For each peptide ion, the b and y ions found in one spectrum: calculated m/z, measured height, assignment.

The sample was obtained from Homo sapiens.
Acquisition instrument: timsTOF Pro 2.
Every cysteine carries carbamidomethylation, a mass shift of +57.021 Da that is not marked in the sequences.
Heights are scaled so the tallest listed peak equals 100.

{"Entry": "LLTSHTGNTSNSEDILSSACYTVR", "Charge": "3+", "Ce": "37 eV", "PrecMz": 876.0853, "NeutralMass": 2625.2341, "peakList": [[328.223, 35, "b3"], [375.235, 55, "y3"], [385.187, 18, "y6++"], [428.703, 37, "y7++"], [472.219, 25, "y8++"], [506.757, 100, "b10++"], [538.298, 89, "y4"], [552.314, 38, "b5"], [607.294, 22, "b12++"], [671.815, 25, "b13++"], [698.329, 53, "y5"], [707.338, 23, "y12++"], [729.329, 68, "b14++"], [769.366, 59, "y6"], [785.871, 96, "b15++"], [807.875, 46, "y14++"], [824.426, 9, "b8"], [842.413, 33, "b16++"], [856.398, 41, "y7"], [885.929, 24, "b17++"], [925.474, 56, "b9"], [943.430, 77, "y8"], [1044.979, 67, "b20++"], [1056.514, 27, "y9"], [1126.549, 10, "b11"], [1169.598, 19, "y10"], [1177.034, 11, "b22++"], [1213.581, 9, "b12"], [1284.625, 37, "y11"], [1457.650, 45, "b14"], [1570.734, 10, "b15"]]}

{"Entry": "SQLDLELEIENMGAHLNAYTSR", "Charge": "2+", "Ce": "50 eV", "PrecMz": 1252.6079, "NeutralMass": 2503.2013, "peakList": [[363.199, 100, "y3"], [526.262, 52, "y4"], [686.336, 40, "b6"], [711.342, 44, "y6"], [928.462, 84, "b8"], [1032.522, 44, "y9"], [1472.694, 88, "b13"]]}

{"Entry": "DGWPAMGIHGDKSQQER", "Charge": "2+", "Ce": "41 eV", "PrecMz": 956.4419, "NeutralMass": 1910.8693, "peakList": [[432.220, 83, "y3"], [647.311, 55, "y5"], [775.406, 66, "y6"], [947.454, 19, "y8"], [1084.513, 21, "y9"], [1385.659, 100, "y12"], [1456.696, 21, "y13"], [1553.749, 40, "y14"]]}

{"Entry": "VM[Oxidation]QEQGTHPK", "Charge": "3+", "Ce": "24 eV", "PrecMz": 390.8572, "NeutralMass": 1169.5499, "peakList": [[244.166, 92, "y2"], [375.170, 28, "b3"], [381.224, 59, "y3"], [504.212, 30, "b4"], [539.294, 100, "y5"], [796.395, 14, "y7"]]}

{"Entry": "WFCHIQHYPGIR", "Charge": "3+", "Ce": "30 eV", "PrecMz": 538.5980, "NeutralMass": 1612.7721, "peakList": [[345.224, 37, "y3"], [371.703, 32, "y6++"], [442.277, 100, "y4"], [494.186, 93, "b3"], [560.804, 63, "y9++"], [605.341, 73, "y5"], [631.245, 91, "b4"], [640.819, 47, "y10++"], [714.354, 42, "y11++"], [742.399, 26, "y6"], [744.329, 34, "b5"], [870.458, 33, "y7"], [983.542, 9, "y8"]]}